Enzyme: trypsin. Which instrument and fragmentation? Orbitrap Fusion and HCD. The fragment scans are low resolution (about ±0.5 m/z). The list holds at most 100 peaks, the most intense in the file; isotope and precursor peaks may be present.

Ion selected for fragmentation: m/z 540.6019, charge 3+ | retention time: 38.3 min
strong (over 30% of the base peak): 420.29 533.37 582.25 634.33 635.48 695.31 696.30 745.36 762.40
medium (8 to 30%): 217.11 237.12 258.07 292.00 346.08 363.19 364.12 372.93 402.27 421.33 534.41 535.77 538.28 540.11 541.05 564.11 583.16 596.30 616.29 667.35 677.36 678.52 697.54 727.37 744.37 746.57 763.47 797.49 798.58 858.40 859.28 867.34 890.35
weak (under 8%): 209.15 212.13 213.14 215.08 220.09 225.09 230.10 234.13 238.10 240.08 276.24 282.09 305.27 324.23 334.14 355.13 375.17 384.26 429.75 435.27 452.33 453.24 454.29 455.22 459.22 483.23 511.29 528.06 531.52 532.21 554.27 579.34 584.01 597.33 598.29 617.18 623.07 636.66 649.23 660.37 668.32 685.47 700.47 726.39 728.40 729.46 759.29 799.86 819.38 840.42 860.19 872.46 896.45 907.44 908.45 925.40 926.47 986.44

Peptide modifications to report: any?
No modifications to list.

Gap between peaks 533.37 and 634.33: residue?
Observed 100.96, residue mass 101.05, matched to threonine (T).

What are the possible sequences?
VHSEELYQTIGSEK
How sure: confident, 99%
Not ruled out: -

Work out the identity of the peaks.
276.24	y2
363.19	y3
420.29	y4
533.37	y5
634.33	y6
762.40	y7
925.40	y8
237.12	b2
324.23	b3
453.24	b4
582.25	b5
695.31	b6
858.40	b7
986.44	b8
402.27	y4-H2O
616.29	y6-H2O
744.37	y7-H2O
677.36	b6-H2O
840.42	b7-H2O
209.15	a2
667.35	a6
421.33	y4 M+1
534.41	y5 M+1
583.16	b5 M+1
617.18	y6-H2O M+1
635.48	y6 M+1
696.30	b6 M+1
763.47	y7 M+1
859.28	b7 M+1

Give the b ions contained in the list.
b2, b3, b4, b5, b6, b7 and b8.

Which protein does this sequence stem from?
Patellin-4 (PATL4, Q94C59), residues 285 to 298; the same sequence is also encoded elsewhere (other genes: 3).